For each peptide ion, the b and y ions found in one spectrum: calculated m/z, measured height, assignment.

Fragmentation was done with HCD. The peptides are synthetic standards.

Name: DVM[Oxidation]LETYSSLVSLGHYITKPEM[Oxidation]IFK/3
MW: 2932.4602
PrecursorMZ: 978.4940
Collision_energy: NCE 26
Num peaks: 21
147.113 6 y1
215.103 13 b2
362.138 100 b3
475.222 27 b4
604.265 13 b5
705.312 10 b6
780.396 19 y6
840.445 7 y14(2+)
889.979 9 y15(2+)
908.491 8 y7
990.037 16 y17(2+)
1009.539 8 y8
1033.553 34 y18(2+)
1115.085 33 y19(2+)
1165.609 46 y20(2+)
1190.591 6 b21(2+)
1230.130 35 y21(2+)
1285.686 8 y10
1286.672 33 y22(2+)
1360.190 6 y23(2+)
1679.883 8 y14

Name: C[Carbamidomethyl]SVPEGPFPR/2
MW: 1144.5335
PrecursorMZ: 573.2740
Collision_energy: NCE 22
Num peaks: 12
175.119 1 y1
248.070 12 b2
272.172 3 y2
347.138 31 b3
400.208 13 y7(2+)
449.743 8 y8(2+)
516.293 2 y4
702.357 1 y6
799.410 100 y7
874.376 1 b8
898.478 9 y8
985.510 1 y9

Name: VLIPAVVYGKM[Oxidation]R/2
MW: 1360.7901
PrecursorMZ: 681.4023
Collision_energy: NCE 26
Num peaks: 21
175.119 1 y1
213.160 34 b2
322.154 1 y2
326.244 7 b3
423.297 1 b4
434.739 2 y7(2+)
450.249 1 y3
470.258 1 y8(2+)
494.334 1 b5
507.271 3 y4
518.784 100 y9(2+)
575.326 18 y10(2+)
593.402 1 b6
631.868 1 y11(2+)
670.334 5 y5
692.471 1 b7
769.403 5 y6
868.471 3 y7
939.508 2 y8
1036.561 35 y9
1149.645 2 y10

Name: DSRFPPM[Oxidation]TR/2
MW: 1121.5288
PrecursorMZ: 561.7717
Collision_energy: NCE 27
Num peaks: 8
175.119 10 y1
276.167 1 y2
359.167 4 b3
504.258 100 y8(2+)
506.236 3 b4
617.308 6 y5
764.376 5 y6
948.424 2 b8

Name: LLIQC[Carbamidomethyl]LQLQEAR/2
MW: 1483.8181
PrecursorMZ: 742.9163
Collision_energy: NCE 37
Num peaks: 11
175.119 35 y1
227.175 100 b2
246.156 46 y2
375.199 19 y3
503.257 19 y4
616.341 41 y5
744.400 48 y6
857.484 42 y7
1017.515 82 y8
1145.573 66 y9
1258.657 36 y10

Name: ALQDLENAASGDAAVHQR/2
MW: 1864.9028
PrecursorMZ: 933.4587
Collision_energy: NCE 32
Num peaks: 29
175.119 14 y1
185.128 13 b2
303.178 23 y2
313.187 14 b3
428.214 42 b4
440.236 55 y3
539.305 19 y4
541.298 12 b5
598.792 2 y12(2+)
610.342 15 y5
663.313 1 y13(2+)
670.341 10 b6
681.379 55 y6
719.855 10 y14(2+)
777.369 7 y15(2+)
784.384 7 b7
796.406 8 y7
841.398 11 y16(2+)
853.427 45 y8
855.421 17 b8
926.458 6 b9
940.460 90 y9
1011.497 100 y10
1082.534 57 y11
1196.577 73 y12
1325.619 60 y13
1438.703 13 y14
1553.730 15 y15
1563.740 2 b16

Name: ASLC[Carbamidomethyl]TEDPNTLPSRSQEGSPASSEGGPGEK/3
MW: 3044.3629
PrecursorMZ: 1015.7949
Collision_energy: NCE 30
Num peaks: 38
147.113 3 y1
159.076 4 b2
272.160 4 b3
276.155 3 y2
333.177 1 y3
430.230 23 y4
432.191 6 b4
487.251 12 y5
508.238 5 y11(2+)
533.239 1 b5
544.273 24 y6
662.281 1 b6
673.315 5 y7
760.347 10 y8
777.308 7 b7
830.382 5 y17(2+)
847.379 13 y9
873.898 4 y18(2+)
918.416 5 y10
922.424 90 y19(2+)
978.966 15 y20(2+)
1015.469 33 y11
1029.490 8 y21(2+)
1086.512 6 y22(2+)
1089.452 1 b10
1102.501 4 y12
1135.038 100 y23(2+)
1159.523 12 y13
1192.552 13 y24(2+)
1202.536 2 b11
1257.073 8 y25(2+)
1288.565 4 y14
1299.589 2 b12
1307.597 13 y26(2+)
1308.578 11 b26(2+)
1387.612 7 y27(2+)
1503.656 1 y16
1843.842 5 y19

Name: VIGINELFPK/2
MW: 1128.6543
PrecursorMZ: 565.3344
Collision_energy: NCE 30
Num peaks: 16
147.113 2 y1
213.160 23 b2
244.166 18 y2
270.181 12 b3
383.265 1 b4
391.234 12 y3
430.747 1 y7(2+)
504.318 4 y4
515.800 4 y9(2+)
626.351 1 b6
633.361 3 y5
747.404 17 y6
860.488 5 y7
917.509 100 y8
983.556 1 b9
1030.593 7 y9

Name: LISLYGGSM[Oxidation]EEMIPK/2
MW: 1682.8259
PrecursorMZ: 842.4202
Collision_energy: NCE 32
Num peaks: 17
147.113 13 y1
227.175 57 b2
244.166 100 y2
314.207 51 b3
357.250 11 y3
427.292 5 b4
488.290 7 y4
617.333 5 y5
629.278 11 y11(2+)
746.375 4 y6
893.411 5 y7
980.443 6 y8
1037.464 18 y9
1094.486 66 y10
1257.549 42 y11
1370.633 7 y12
1457.665 20 y13

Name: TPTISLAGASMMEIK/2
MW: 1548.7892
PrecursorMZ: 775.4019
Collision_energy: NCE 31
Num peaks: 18
147.113 18 y1
199.108 38 b2
260.197 14 y2
300.155 23 b3
389.239 4 y3
413.239 15 b4
500.271 14 b5
520.280 7 y4
613.356 12 b6
651.320 7 y5
738.352 21 y6
809.390 12 y7
866.411 55 y8
937.448 67 y9
1050.532 24 y10
1137.564 100 y11
1250.648 22 y12
1351.696 15 y13

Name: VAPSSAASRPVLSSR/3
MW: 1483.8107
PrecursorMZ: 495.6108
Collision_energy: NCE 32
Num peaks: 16
171.113 11 b2
175.119 4 y1
262.151 1 y2
268.166 1 b3
329.698 1 y6(2+)
349.183 2 y3
355.198 1 b4
407.748 1 y7(2+)
451.264 3 y8(2+)
462.267 1 y4
486.783 11 y9(2+)
522.301 15 y10(2+)
565.817 63 y11(2+)
609.333 100 y12(2+)
657.860 92 y13(2+)
693.378 9 y14(2+)

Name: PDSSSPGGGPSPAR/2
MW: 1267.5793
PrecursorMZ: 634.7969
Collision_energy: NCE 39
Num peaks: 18
175.119 7 y1
213.087 34 b2
300.119 22 b3
343.209 5 y3
387.151 3 b4
398.209 9 y9(2+)
430.241 1 y4
441.725 1 y10(2+)
474.183 2 b5
527.294 6 y5
584.315 5 y6
641.337 7 y7
698.358 16 y8
795.411 100 y9
882.443 21 y10
969.475 14 y11
1056.507 24 y12
1171.534 21 y13

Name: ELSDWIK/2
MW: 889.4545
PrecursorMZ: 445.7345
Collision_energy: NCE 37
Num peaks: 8
147.113 100 y1
243.134 3 b2
260.197 87 y2
324.671 1 y5(2+)
446.276 59 y3
561.303 33 y4
648.335 90 y5
761.419 4 y6

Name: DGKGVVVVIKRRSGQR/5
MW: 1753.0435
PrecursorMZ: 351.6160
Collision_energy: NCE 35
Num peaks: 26
173.056 2 b2
175.119 13 y1
229.124 1 b5(2+)
296.514 1 y7(3+)
301.151 4 b3
302.170 3 y5(2+)
303.178 1 y2
334.209 9 y8(3+)
358.172 16 b4
360.199 2 y3
367.232 56 y9(3+)
384.580 1 b11(3+)
400.255 100 y10(3+)
433.277 24 y11(3+)
436.614 1 b12(3+)
444.268 3 y7(2+)
447.231 5 y4
457.241 21 b5
466.300 1 y12(3+)
485.307 6 y13(3+)
500.810 5 y8(2+)
550.344 6 y9(2+)
556.309 3 b6
599.878 2 y10(2+)
603.332 1 y5
649.412 1 y11(2+)